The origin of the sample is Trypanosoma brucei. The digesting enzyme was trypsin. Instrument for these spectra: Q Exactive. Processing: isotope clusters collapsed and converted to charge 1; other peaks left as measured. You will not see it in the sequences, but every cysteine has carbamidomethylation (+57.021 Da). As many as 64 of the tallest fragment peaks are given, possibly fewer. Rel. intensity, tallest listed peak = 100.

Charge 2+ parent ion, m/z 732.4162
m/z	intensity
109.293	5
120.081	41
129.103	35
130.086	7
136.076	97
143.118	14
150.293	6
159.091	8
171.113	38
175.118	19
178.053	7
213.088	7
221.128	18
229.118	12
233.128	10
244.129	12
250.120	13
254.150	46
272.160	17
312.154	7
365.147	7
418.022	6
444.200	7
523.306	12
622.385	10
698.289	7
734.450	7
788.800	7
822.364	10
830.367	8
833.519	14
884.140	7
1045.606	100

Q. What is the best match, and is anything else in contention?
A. VATFPDVLAVYLR
Estimated probability: 0.99

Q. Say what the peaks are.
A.
120.081 imm(F)
136.076 imm(Y)
143.118 a(2)
171.113 b(2)
175.118 y(1)
213.088 int PD
254.150 b(3)-18
272.160 b(3)
312.154 int PDV
523.306 y(9)(2+)
734.450 y(6)
833.519 y(7)
1045.606 y(9)

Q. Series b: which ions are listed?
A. b2 and b3.

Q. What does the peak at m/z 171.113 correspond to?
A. Assignment for m/z 171.113: b(2), i.e. the first 2 residues (VA), charge 1+.

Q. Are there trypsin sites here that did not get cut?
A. Missed cleavages: none.